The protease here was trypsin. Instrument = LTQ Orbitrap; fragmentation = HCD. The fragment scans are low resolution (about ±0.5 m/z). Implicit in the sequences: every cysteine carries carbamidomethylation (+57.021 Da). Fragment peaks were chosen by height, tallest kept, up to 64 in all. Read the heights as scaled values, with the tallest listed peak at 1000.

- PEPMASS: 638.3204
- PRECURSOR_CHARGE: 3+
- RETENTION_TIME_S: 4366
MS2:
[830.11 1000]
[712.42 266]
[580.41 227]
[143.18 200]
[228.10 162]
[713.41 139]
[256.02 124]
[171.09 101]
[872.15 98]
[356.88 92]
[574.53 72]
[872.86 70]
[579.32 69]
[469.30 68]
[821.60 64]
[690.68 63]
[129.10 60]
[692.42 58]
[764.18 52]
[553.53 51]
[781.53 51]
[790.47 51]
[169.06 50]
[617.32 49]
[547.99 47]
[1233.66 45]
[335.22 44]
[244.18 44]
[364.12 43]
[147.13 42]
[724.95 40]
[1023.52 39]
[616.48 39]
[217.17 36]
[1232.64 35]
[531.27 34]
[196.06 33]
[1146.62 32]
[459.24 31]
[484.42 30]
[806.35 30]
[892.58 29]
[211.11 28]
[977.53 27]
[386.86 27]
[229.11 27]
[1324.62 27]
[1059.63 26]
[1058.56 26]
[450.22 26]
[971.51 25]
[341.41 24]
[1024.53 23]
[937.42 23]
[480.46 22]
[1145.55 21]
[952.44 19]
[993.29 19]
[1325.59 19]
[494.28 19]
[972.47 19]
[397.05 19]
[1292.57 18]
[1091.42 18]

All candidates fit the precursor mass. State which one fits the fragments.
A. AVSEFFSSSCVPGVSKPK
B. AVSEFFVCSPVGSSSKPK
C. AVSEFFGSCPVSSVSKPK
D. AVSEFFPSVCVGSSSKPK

Pick A, AVSEFFSSSCVPGVSKPK. In terms of matched b and y ions, the counts are 15 for A, 10 for B, 10 for C and 10 for D.

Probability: 99%
Ion assignments: y1-H2O 129.10, a2 143.18, y1 147.13, b2 171.09, y2 244.18, y7^2+ 356.88, y4 459.24, y7 712.42, y7 isotope 713.41, y14^2+ 764.18, y16^2+ 872.15, y9 971.51, y9 isotope 972.47, y10 1058.56, y11 1145.55, y12 1232.64